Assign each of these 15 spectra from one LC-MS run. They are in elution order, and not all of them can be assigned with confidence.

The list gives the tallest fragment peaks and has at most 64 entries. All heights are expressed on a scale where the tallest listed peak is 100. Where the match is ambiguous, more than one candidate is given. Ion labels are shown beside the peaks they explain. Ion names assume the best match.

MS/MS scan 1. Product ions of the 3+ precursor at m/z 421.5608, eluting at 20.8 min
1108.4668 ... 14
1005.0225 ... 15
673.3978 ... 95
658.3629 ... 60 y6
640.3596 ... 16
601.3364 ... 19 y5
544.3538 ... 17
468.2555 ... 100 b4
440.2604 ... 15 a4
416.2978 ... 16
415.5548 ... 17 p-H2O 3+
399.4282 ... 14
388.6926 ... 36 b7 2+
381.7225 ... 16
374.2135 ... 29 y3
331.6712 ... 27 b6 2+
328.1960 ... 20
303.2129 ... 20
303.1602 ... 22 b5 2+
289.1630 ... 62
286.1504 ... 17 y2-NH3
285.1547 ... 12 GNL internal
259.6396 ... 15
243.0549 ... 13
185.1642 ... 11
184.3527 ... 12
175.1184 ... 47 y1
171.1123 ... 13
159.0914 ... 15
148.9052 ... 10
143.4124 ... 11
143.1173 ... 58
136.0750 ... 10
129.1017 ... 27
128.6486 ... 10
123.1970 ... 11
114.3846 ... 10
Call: (+26)-REVGHGNLAQR, probability 80%; other, probability 20%

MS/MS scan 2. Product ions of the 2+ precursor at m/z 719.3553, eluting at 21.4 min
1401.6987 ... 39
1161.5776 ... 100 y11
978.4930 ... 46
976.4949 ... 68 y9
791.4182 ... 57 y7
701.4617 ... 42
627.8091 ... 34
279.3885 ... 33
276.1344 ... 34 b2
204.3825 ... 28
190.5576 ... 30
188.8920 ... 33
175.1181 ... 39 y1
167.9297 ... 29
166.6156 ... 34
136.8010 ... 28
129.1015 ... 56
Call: FQNAGQSC(cam)IAGKR selected as M+1, probability 90%
Cleavages seen: 4 of 12 | Order not fixed by the main ion series: F1-Q2, N3-A4, G5-Q6, S7-K12

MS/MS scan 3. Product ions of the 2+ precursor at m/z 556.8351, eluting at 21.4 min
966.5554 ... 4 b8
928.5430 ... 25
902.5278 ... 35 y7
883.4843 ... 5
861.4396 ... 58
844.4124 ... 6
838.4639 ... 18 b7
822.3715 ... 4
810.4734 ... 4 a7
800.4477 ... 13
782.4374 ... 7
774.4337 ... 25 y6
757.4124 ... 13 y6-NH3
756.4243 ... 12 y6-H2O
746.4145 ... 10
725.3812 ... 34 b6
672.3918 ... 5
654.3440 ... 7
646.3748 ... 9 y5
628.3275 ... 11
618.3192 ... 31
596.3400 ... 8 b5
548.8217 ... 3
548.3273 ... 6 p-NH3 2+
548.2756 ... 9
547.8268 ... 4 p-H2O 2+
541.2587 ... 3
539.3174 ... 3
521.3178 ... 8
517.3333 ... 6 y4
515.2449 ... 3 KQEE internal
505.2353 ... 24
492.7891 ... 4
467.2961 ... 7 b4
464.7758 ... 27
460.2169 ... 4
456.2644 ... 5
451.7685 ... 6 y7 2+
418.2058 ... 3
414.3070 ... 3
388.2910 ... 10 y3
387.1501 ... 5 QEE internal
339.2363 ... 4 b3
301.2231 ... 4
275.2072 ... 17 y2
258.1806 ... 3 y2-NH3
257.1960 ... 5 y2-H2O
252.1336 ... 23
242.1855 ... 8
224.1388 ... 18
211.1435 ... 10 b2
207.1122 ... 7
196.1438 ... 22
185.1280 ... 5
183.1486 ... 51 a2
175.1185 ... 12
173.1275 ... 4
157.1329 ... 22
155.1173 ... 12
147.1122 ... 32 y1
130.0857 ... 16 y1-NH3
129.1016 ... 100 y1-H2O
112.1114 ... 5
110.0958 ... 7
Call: (+26)-AIKQEEIKK, probability 70%; other, probability 30%

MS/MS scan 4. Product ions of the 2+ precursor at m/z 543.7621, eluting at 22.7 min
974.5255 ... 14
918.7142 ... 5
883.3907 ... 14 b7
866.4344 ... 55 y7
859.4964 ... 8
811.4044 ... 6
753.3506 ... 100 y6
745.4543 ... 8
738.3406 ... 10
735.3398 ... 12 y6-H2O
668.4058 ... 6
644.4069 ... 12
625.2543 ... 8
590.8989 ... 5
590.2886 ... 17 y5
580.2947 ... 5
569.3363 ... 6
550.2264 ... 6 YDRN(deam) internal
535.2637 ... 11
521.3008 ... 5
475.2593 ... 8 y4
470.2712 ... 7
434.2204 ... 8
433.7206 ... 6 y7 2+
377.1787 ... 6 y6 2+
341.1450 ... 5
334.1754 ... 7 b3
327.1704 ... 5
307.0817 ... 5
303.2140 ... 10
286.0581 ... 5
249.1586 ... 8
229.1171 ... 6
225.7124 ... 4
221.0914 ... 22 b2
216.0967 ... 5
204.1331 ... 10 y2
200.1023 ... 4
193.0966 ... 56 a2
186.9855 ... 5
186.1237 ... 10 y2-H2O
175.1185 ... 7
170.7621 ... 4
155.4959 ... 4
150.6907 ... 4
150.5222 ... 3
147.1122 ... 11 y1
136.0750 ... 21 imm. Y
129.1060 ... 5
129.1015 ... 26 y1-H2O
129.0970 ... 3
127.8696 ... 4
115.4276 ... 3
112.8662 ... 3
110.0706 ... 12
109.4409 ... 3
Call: GYIYDRN(deam)GK, probability 99%
Cleavages seen: 6 of 8 | Order not fixed by the main ion series: G1-Y2, R6-N7

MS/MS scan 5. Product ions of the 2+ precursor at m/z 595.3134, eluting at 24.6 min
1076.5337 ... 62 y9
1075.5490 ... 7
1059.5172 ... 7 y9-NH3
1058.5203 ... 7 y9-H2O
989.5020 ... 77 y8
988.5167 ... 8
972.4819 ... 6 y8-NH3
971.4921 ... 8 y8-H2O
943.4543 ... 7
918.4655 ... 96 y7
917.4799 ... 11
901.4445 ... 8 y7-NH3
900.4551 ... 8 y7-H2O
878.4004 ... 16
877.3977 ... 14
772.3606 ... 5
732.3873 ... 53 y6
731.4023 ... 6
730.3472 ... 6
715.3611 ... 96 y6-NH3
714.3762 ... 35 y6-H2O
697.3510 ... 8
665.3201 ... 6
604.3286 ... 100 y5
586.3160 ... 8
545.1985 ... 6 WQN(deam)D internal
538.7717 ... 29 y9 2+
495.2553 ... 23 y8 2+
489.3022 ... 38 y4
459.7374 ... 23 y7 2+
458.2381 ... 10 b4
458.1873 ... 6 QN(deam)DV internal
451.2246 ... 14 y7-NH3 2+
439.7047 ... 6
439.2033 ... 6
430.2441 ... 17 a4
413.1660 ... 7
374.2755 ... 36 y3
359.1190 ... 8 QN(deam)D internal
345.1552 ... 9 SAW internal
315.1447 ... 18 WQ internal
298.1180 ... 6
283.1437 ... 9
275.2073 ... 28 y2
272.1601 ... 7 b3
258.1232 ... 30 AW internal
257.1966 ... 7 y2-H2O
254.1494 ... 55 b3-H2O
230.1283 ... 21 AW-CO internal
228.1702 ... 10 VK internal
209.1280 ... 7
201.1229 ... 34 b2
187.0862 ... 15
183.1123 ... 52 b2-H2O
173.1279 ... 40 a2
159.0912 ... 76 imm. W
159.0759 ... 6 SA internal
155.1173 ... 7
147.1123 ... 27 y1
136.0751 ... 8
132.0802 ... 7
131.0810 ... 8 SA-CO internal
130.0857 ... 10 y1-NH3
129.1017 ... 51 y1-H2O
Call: LSAWQN(deam)DVKK, probability 99%
Cleavages seen: 9 of 9 | Order not fixed by the main ion series: none

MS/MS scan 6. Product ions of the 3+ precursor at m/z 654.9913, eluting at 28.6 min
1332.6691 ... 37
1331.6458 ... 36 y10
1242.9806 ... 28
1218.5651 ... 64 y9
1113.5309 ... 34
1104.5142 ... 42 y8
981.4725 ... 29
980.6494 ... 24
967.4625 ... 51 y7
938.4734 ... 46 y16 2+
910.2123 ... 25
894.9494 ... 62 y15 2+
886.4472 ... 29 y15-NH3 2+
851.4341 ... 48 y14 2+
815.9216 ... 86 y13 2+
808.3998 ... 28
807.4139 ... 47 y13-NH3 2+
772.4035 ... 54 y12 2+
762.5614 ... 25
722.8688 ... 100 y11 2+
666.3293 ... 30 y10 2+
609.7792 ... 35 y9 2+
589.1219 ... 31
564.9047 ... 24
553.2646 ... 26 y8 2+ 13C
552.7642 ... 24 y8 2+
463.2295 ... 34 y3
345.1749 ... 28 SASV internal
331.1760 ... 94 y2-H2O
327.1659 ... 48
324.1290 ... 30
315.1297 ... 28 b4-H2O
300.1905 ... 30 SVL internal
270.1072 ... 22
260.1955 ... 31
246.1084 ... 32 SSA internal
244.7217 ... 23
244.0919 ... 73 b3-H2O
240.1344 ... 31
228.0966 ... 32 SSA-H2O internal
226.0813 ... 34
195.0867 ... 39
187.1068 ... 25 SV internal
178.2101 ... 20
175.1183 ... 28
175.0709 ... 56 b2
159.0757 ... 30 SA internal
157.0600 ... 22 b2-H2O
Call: SSSASVLLNHDFNKNW(ox)K, probability 75%; other, probability 25%

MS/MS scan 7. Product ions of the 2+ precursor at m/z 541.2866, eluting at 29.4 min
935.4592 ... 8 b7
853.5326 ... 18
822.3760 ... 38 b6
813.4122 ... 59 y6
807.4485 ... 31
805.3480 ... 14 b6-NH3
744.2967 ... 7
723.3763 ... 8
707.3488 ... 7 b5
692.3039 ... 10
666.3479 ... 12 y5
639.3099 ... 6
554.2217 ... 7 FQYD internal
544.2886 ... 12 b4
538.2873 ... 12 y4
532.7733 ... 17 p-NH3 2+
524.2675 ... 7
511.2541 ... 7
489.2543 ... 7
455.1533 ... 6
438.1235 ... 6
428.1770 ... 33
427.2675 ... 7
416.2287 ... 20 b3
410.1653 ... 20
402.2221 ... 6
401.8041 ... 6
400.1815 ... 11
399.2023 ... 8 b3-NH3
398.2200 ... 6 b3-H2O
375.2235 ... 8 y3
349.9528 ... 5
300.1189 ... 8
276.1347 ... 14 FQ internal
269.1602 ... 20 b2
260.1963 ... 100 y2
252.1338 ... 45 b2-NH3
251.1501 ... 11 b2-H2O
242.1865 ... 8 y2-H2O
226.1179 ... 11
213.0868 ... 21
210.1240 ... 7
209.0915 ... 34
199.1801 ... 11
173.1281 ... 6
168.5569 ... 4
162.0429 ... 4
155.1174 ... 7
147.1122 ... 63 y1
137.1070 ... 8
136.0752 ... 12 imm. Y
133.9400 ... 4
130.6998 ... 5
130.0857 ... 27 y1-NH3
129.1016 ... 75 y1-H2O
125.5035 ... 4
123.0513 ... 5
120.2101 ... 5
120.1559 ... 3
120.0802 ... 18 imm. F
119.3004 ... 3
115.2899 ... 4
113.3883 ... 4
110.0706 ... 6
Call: (+26)-NKFQYDIK, probability 90%
Cleavages seen: 6 of 7 | Order not fixed by the main ion series: N1-K2

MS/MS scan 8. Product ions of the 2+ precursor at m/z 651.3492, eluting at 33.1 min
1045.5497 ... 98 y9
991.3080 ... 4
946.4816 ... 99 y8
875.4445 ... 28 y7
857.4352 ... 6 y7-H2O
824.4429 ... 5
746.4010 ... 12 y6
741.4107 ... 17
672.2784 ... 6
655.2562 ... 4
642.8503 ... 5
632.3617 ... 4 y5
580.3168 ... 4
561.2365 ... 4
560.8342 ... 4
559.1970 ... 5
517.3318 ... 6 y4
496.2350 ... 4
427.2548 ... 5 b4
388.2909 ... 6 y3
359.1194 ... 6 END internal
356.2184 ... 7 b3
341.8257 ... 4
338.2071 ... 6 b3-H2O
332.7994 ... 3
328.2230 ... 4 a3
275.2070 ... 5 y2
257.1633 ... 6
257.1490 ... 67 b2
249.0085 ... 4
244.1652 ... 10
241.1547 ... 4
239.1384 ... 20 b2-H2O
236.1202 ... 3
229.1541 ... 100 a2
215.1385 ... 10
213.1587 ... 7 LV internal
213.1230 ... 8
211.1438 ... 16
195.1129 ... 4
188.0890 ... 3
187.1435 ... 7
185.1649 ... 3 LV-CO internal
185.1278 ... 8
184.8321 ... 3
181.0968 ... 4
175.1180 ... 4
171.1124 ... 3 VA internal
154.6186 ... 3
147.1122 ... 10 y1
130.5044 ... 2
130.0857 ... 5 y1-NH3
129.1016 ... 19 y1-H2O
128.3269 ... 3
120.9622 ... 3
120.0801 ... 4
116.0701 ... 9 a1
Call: (ac)-TLVAENDELKK, probability 80%; other, probability 20%

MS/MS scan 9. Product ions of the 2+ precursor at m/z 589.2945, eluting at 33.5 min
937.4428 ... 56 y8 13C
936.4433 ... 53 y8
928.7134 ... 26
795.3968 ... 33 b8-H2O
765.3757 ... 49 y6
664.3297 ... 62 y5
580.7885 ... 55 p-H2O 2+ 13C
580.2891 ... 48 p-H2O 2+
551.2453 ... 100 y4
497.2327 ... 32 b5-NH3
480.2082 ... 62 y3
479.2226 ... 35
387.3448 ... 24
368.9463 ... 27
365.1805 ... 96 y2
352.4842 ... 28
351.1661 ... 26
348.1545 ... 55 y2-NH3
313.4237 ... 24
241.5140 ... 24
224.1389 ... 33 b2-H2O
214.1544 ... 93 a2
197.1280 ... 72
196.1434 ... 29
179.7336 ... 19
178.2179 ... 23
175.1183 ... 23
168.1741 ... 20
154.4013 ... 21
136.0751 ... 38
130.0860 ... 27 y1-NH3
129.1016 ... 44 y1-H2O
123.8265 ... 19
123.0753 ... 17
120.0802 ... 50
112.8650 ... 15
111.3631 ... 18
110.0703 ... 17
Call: QLGNTIADW(diox)K, probability 90%
Cleavages seen: 6 of 9 | Order not fixed by the main ion series: Q1-L2, G3-N4, W9-K10

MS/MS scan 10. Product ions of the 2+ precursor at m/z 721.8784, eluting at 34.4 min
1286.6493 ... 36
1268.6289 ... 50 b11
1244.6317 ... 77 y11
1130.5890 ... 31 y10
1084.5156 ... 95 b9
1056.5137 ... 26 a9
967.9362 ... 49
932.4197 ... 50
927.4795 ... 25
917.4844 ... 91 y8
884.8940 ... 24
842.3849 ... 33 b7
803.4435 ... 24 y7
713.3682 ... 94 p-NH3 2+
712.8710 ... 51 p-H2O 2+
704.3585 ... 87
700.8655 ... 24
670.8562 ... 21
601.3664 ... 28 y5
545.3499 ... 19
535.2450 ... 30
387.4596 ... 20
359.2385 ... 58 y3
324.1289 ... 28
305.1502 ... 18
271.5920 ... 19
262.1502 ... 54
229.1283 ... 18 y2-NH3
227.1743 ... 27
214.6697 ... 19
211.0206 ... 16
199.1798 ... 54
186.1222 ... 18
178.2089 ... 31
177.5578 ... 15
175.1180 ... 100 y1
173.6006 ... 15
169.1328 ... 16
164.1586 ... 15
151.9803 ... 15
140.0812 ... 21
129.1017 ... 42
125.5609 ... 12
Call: (ac)-RNNVNMAIEIAR, probability 85%; other, probability 15%
Cleavages seen: 7 of 11 | Order not fixed by the main ion series: N3-V4, M6-A7, I8-E9, I10-A11

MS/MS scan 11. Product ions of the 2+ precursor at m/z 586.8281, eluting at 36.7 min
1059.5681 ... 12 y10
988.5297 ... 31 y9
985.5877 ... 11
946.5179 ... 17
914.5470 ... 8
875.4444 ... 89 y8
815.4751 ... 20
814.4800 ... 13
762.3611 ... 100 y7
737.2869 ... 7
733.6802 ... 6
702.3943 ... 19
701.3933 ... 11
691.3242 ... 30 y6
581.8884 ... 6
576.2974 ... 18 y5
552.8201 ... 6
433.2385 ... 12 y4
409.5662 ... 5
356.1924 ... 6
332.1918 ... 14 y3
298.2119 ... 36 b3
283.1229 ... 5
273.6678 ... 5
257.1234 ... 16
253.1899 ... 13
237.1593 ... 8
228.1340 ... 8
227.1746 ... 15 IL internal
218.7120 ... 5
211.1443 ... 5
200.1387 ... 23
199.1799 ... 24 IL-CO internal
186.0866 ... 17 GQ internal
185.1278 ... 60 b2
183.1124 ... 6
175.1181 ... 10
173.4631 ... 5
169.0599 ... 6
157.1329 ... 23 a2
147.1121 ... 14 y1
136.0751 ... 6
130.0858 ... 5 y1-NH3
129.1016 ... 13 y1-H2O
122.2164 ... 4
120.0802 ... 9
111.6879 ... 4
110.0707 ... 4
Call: LAILADE(me)TGQK, probability 90%
Cleavages seen: 9 of 10 | Order not fixed by the main ion series: G9-Q10

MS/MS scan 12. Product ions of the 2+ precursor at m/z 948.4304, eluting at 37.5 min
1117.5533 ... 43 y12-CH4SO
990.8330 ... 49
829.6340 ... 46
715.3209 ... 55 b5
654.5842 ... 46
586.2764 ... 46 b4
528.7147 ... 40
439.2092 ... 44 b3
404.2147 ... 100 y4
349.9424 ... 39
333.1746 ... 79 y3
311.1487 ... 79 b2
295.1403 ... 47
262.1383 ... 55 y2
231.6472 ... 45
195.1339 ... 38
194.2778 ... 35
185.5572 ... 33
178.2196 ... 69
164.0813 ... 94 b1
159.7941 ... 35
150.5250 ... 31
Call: (+26)-HFQFESNM(ox)TLSGAAADK, probability 85%; other, probability 15%
Cleavages seen: 8 of 16 | Order not fixed by the main ion series: S6-A13, D16-K17

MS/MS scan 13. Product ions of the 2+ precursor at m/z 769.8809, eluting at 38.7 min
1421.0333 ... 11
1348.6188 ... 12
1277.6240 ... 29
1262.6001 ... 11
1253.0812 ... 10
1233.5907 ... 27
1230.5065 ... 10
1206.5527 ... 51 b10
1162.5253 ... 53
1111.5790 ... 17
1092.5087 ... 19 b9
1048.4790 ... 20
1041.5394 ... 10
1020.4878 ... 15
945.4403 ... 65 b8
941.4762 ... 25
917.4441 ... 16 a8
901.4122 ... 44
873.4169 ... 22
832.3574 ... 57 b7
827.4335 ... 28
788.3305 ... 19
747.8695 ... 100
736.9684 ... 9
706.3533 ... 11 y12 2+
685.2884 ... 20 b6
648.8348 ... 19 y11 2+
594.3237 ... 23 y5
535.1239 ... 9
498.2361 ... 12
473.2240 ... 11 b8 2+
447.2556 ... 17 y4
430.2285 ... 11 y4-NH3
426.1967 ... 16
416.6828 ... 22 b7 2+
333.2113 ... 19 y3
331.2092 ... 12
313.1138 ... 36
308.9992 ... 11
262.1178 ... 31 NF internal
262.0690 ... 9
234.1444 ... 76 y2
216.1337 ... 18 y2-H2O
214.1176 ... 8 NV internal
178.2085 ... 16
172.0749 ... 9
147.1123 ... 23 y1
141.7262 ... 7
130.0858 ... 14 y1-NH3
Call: (+26)-TDRDGNFIFNVSK, probability 85%; other, probability 15%
Cleavages seen: 9 of 12 | Order not fixed by the main ion series: R3-N6

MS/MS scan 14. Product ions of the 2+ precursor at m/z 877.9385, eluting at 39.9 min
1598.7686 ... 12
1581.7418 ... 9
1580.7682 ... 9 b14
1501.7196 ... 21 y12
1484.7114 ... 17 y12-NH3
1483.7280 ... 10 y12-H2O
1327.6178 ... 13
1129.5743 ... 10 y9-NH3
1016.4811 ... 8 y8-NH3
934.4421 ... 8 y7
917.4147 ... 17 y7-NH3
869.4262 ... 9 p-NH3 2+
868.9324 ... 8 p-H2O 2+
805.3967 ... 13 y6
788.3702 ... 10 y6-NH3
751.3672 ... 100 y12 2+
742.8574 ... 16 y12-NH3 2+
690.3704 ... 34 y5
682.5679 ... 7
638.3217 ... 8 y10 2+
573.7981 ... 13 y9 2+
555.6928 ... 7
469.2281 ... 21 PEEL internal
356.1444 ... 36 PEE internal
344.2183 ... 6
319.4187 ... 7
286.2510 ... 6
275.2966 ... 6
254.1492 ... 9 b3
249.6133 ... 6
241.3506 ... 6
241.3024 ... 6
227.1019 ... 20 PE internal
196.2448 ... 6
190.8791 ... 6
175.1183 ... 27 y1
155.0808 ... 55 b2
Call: (+26)-AGVPEELVEDEMVRR, probability 90%
Cleavages seen: 8 of 14 | Order not fixed by the main ion series: A1-G2, P4-E5, L7-V8, E11-R14

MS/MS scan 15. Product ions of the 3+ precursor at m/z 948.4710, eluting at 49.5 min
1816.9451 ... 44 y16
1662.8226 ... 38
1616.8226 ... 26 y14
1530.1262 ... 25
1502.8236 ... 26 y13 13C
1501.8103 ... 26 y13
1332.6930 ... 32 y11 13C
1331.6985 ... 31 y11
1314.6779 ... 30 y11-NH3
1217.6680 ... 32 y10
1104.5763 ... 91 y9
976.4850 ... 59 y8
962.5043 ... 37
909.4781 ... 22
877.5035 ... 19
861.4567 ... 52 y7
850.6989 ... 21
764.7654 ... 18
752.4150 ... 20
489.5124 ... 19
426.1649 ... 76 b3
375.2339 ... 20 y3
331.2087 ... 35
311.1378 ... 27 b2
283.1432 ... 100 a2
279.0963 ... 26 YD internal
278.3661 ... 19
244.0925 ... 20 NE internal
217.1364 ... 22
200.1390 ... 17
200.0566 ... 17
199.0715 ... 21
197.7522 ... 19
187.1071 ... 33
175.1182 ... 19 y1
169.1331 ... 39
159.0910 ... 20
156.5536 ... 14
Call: FYDVNEGSISIDGINIKDMNLQSLR selected as M+2, probability 80%; FYDVN(deam)EGSISIDGINIKDMNLQSLR selected as M+1, probability 15%
The extra dalton could be deamidation or an isotope peak.

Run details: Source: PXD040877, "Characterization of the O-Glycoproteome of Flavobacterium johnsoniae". Organism of origin: Flavobacterium johnsoniae UW101. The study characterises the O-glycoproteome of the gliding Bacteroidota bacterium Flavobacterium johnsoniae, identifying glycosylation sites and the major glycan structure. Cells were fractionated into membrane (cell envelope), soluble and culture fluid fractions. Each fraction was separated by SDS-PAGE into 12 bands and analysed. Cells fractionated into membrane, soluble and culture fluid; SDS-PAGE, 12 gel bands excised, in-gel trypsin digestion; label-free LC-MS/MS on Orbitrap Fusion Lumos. Recorded for this sample: strain: UW101; extract: SDS-PAGE gel bands, trypsin digest. Proteins were subjected to digestion with trypsin. Spectrometer: Orbitrap Fusion Lumos.